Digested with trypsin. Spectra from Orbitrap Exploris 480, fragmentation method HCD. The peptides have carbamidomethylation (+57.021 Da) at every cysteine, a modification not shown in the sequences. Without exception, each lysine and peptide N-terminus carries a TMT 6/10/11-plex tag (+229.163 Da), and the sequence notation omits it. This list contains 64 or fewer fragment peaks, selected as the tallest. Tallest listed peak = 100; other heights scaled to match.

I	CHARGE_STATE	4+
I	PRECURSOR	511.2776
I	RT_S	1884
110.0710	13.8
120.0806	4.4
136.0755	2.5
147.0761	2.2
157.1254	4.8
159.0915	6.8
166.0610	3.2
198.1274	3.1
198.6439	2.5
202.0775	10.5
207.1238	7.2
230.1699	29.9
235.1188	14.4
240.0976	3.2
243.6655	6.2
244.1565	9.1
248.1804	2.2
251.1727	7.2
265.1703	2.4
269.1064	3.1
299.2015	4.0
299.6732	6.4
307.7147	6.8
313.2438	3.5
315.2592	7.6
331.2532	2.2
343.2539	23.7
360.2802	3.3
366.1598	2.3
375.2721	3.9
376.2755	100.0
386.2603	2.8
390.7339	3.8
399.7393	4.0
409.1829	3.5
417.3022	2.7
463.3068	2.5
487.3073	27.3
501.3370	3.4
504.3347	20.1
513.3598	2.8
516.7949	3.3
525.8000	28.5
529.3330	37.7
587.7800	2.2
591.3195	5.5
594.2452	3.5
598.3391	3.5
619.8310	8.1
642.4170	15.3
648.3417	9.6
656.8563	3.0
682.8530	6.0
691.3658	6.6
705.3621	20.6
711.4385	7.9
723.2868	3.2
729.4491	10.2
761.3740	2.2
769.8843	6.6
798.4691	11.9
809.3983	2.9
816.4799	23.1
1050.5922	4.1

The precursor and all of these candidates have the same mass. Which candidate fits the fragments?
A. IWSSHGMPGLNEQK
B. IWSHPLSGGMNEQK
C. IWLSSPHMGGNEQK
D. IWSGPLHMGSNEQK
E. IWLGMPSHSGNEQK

Answer: C

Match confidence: 99%
Annotated peaks: 376.28 is y1, 529.33 is b2, 230.17 is tag ion, 525.80 is b7(2+), 487.31 is y2-17, 343.25 is b1, 816.48 is b5, 705.36 is b11(2+), 504.33 is y2, 642.42 is b3, 235.12 is int. PH, 110.07 is immonium H, 798.47 is b5-18, 729.45 is b4, 648.34 is b10(2+), 244.16 is y2-17(2+), 619.83 is b9(2+), 711.44 is b4-18, 315.26 is a1, 207.12 is int. PH-28, 159.09 is immonium W, 769.88 is b12(2+), 591.32 is b8(2+), 1050.59 is b7, 594.25 is int. PHMGGN, 409.18 is int. SSPH, 501.34 is a2, 516.79 is b7-18(2+), 269.11 is int. HM, 366.16 is int. PHM, 761.37 is b12-17(2+)